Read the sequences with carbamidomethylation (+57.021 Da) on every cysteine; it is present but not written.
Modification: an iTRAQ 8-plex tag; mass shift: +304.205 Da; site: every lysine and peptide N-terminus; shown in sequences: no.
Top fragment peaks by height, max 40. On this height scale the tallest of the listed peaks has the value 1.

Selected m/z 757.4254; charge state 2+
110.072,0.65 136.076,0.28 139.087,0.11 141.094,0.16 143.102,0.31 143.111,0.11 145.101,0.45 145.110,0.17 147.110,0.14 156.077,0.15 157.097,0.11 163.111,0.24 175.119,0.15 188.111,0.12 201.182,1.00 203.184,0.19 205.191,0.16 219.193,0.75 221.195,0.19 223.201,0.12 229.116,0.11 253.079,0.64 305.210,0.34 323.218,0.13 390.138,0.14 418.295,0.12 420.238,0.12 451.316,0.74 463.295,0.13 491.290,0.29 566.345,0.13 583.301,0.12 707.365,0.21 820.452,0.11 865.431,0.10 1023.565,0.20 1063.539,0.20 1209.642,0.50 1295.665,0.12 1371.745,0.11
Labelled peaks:
y1: 451.32
a1: 463.30
b1: 491.29
y2: 566.35
b3: 707.37
b4: 820.45
y6: 1023.57
b6: 1063.54
Possible identities:
#1 WSELQDK	confident, 98%
Elemental formula: C54[13C]14H108N16[15N]2O20
Calculated monoisotopic mass: 1512.8398 Da
Precursor error: -2.3 ppm
Cleavages seen: 5 of 6
From protein: Dystonin (C7M84_001424, A0A423TTR8)
Residues: 3082-3088
Species: Penaeus vannamei

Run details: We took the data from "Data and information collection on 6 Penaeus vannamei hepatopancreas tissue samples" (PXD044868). The specimen is from Penaeus vannamei. Protease used: trypsin. The spectra were recorded on Q Exactive HF.